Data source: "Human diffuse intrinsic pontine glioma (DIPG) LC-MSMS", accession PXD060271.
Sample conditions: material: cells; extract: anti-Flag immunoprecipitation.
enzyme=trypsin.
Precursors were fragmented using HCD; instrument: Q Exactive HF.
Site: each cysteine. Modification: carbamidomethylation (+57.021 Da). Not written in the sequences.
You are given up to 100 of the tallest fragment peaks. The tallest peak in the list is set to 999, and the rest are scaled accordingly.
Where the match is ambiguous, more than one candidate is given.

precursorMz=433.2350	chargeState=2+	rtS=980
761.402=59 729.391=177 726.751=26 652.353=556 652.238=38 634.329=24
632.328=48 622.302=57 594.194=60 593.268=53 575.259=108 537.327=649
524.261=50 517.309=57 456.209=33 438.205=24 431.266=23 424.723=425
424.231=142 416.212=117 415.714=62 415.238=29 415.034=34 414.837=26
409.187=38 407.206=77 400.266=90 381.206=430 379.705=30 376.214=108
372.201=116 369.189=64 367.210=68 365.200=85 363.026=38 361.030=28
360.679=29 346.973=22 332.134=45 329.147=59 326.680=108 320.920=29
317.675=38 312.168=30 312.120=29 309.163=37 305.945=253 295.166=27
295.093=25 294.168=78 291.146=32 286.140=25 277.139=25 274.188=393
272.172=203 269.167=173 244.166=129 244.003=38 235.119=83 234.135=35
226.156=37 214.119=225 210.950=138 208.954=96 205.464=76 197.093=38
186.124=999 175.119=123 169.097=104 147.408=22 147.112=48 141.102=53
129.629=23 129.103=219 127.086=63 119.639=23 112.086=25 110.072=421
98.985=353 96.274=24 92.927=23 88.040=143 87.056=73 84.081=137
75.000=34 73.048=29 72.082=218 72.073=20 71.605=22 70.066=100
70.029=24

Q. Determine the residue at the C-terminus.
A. Lysine, i.e. K.

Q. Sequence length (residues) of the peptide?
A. 7 residues.

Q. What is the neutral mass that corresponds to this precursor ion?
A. Applying (m/z − 1.00728) × 2 yields 864.455 Da.

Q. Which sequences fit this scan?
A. NVDHRPK
How sure: 99%

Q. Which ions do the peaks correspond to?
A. 186.124 (a2), 537.327 (y4), 652.353 (y5), 424.723 (p-NH3^2), 110.072 (H immonium), 214.119 (b2), 129.103 (y1-H2O), 72.082 (V immonium), 269.167 (y4^2), 88.040 (D immonium), 424.231 (p-H2O^2), 84.081 (K-NH3 immonium), 244.166 (y2), 376.214 (y6^2), 326.680 (y5^2), 70.066 (P immonium), 400.266 (y3), 294.168 (internal HR), 87.056 (a1), 367.210 (y6-H2O^2), 329.147 (b3), 622.302 (b5), 147.112 (y1), 317.675 (y5-H2O^2), 197.093 (b2-NH3), 226.156 (y2-H2O), 312.120 (b3-NH3), 112.086 (R-NH3 immonium)

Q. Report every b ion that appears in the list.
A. b2, b3 and b5.